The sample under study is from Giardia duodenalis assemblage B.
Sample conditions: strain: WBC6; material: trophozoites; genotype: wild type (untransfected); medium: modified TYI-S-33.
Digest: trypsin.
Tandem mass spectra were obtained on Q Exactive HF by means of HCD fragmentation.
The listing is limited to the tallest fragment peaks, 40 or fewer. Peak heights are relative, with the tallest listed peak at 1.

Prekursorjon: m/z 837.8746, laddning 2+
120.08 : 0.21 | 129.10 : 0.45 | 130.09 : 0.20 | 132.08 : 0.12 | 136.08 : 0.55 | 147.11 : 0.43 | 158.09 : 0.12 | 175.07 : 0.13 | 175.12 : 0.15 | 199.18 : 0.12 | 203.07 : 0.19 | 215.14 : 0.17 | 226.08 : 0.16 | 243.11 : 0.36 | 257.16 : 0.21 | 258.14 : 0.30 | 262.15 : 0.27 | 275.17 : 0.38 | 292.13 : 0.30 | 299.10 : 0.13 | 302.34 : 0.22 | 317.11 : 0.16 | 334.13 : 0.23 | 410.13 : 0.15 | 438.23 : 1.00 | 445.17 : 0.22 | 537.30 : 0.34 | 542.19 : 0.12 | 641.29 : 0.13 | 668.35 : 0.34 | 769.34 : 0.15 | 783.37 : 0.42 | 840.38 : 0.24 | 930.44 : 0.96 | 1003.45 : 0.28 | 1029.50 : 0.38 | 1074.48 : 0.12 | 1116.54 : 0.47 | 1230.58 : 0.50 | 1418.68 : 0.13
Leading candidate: DSNQNSVFDMVYQK
Confidence: very high, 99%
Molecular formula: C71H107N19O26S
Calculated mass: 1673.7355 Da
Matched intensity: 76%
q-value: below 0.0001
Protein: Ankyrin repeat protein (QR46_2989, A0A132NTN3)
Location: 228-241
Species: Giardia duodenalis
Neutral mass: 1673.735 Da
Order not fixed by the main ion series: D1-S2
Peak assignments: {"120.08": "immonium F", "129.10": "y(1)-H2O+", "130.09": "y(1)-NH3+", "136.08": "immonium Y", "147.11": "y(1)+", "175.07": "a(2)+", "203.07": "b(2)+", "243.11": "int(NQ)", "257.16": "y(2)-H2O+", "258.14": "y(2)-NH3+", "275.17": "y(2)+", "292.13": "int(YQ)", "299.10": "b(3)-H2O+", "317.11": "b(3)+", "438.23": "y(3)+", "445.17": "b(4)+", "537.30": "y(4)+", "542.19": "b(5)-NH3+", "668.35": "y(5)+", "783.37": "y(6)+", "930.44": "y(7)+", "1029.50": "y(8)+", "1116.54": "y(9)+", "1230.58": "y(10)+"}